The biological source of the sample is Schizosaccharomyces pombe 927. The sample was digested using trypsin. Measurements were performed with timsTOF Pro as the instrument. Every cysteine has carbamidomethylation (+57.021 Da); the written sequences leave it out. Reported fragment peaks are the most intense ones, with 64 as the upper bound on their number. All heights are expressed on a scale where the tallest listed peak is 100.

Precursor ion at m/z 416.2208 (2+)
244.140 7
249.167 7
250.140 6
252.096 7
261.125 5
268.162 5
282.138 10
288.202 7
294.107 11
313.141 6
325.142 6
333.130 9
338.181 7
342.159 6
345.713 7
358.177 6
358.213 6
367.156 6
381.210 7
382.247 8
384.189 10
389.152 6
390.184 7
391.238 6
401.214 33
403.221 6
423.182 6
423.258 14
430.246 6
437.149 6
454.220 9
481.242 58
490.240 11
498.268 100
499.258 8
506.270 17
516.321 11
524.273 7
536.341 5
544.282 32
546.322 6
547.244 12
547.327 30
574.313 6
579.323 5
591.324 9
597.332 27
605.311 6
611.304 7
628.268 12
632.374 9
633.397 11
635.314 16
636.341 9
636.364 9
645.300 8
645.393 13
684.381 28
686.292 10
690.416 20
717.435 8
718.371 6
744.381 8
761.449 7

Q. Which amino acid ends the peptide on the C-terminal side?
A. That is arginine (R).

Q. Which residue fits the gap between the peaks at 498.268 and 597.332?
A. Gap of 99.064 observed, consistent with residue mass 99.068 for valine (V).

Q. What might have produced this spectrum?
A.
- FSVPPER (98%)

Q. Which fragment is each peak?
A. 401.214 y3, 498.268 y4, 597.332 y5, 684.381 y6, 384.189 y3-NH3, 481.242 y4-NH3, 579.323 y5-H2O, 381.210 int(SVPP)
Apparently also in the isolation window: AAGPILYK (2+), giving 423.258 y3, 536.341 y4, 633.397 y5, 690.416 y6